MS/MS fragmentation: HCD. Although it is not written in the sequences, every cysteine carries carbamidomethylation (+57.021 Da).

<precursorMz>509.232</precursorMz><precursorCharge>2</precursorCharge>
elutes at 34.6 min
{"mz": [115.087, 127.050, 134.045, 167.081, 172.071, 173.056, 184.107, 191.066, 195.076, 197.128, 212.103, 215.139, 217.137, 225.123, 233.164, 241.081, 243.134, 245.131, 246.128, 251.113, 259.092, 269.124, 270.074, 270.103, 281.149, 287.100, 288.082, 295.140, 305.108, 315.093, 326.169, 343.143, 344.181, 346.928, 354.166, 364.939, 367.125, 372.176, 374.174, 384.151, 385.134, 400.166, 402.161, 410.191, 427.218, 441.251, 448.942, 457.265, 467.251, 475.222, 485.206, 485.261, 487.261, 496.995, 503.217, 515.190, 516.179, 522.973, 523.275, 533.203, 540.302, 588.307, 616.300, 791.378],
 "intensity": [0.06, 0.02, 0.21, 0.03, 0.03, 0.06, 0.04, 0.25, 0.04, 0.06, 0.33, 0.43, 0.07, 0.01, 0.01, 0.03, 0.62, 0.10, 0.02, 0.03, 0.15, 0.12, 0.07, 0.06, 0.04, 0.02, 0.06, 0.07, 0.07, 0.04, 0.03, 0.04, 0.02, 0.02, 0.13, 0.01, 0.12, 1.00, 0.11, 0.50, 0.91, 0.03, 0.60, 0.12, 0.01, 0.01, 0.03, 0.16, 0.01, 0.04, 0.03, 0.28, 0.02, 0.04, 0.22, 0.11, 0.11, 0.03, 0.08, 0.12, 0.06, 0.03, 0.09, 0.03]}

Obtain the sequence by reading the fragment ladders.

Given a precursor m/z of 509.232 and a charge of 2+, the neutral mass equals 1016.449 Da.

Reading from the C-terminal end, the y series starts at water plus a proton (19.018):
y1 134.045: +115.027 = D
y2 191.066: +57.021 = G
y3 305.108: +114.042 = N
y4 402.161: +97.053 = P
y5 533.203: +131.042 = M
What remains between the final y ion and the whole peptide (MH+)? 484.25 = an unassigned stretch

Take a proton (1.007) as the start and read the b series from the N-terminus:
b2 243.134: +242.127 = a gap (could be E + L/I, or K + N, in either order)
b3 372.176: +129.042 = E
b4 485.261: +113.085 = L/I
b5 616.300: +131.039 = M

Combined: <gap 242.127>ELMPNGD. These steps give only the mass of each gap. Read L as L or I.

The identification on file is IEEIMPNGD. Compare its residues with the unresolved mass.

Gap 242.127 -> IE (242.127)
The peptide's calculated mass is 1016.448 Da.

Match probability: 99%
Fragment ions:
372.176  b3
385.134  y4-NH3
243.134  b2
402.161  y4
384.151  y4-H2O
215.139  a2
212.103  int PN
485.261  b4
191.066  y2
503.217  int EEIM
134.045  y1
457.265  a4
259.092  int EE
354.166  b3-H2O
269.124  int PNG
533.203  y5
516.179  y5-NH3
515.190  y5-H2O
374.174  int EIM
245.131  int IM
616.300  b5
217.137  int IM-CO
305.108  y3
173.056  y2-H2O
288.082  y3-NH3
184.107  int PN-CO
343.143  int MPN
588.307  a5
241.081  int EE-H2O
172.071  int NG
400.166  int MPNG
287.100  y3-H2O
344.181  a3
467.251  b4-H2O
225.123  b2-H2O